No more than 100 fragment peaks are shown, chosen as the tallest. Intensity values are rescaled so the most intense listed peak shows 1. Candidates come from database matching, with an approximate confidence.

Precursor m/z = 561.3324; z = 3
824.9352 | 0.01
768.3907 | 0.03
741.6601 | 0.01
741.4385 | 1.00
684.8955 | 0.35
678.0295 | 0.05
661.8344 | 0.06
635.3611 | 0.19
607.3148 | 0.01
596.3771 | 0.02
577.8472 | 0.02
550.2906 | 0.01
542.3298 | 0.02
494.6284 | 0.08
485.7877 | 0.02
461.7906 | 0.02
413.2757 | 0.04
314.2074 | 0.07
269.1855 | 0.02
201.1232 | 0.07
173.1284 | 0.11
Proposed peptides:
* SLLVDALSLIAGQ[+0.9840]KPR (likely)
Measured neutral mass: 1680.975 Da
What each peak is:
- a2, 173.1284
- b2, 201.1232
- b3, 314.2074
- b4, 413.2757
- y9++, 485.7877
- y14+++, 494.6284
- y10++, 542.3298
- y11++, 577.8472
- y12++, 635.3611
- y13++, 684.8955
- y14++, 741.4385

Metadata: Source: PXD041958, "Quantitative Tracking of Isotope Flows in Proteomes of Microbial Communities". Sample details: organism: acid mine drainage microbial community; material: biofilm; time: time point 0; setting: laboratory bioreactor, 40 °C, aerobic. Digested with trypsin. MS/MS on LTQ Orbitrap Velos, fragmentation by CID.